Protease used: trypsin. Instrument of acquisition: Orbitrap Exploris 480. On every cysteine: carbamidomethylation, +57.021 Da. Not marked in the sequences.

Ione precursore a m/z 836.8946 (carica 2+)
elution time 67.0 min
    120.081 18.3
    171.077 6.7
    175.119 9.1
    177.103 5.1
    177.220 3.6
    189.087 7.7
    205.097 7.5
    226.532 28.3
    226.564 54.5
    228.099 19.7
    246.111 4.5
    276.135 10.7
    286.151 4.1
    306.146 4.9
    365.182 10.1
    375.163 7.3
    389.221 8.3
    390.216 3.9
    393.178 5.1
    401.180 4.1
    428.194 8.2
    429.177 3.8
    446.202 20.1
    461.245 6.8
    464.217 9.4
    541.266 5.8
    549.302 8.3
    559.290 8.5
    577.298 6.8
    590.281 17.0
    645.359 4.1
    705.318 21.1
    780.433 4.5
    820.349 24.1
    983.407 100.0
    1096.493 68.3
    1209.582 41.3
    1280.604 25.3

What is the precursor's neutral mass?
1671.775 Da, from (m/z − 1.00728) × 2.

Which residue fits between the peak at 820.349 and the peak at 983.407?
Observed difference: 163.058. Matching residue: tyrosine (Y). Residue mass: 163.063.

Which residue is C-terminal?
R = arginine.

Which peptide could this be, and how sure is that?
#1 STGFALIYDDEASQR (confidence 0.99)

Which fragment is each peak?
983.41	y(8)
1096.49	y(9)
1209.58	y(10)
1280.60	y(11)
820.35	y(7)
705.32	y(6)
446.20	b(5)-18
228.10	b(3)-18
120.08	imm. F
590.28	y(5)
276.14	GFA internal
365.18	a(4)
464.22	b(5)
175.12	y(1)
559.29	b(6)-18
549.30	a(6)
389.22	GFAL internal
189.09	b(2)
205.10	GF internal
375.16	b(4)-18
461.25	y(4)
577.30	b(6)
171.08	b(2)-18
177.10	GF-28 internal
393.18	b(4)
306.15	TGF internal
246.11	b(3)
286.15	y(2)-17
390.22	y(3)

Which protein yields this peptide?
40S ribosomal protein S24 (FOMPIDRAFT_1114147, S8EGT4, Fomitopsis schrenkii), residues 73 to 87.

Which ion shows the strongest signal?
The peak at m/z 983.407 is y(8): the last 8 residues (YDDEASQR), charge 1+.

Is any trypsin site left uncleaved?
None were missed.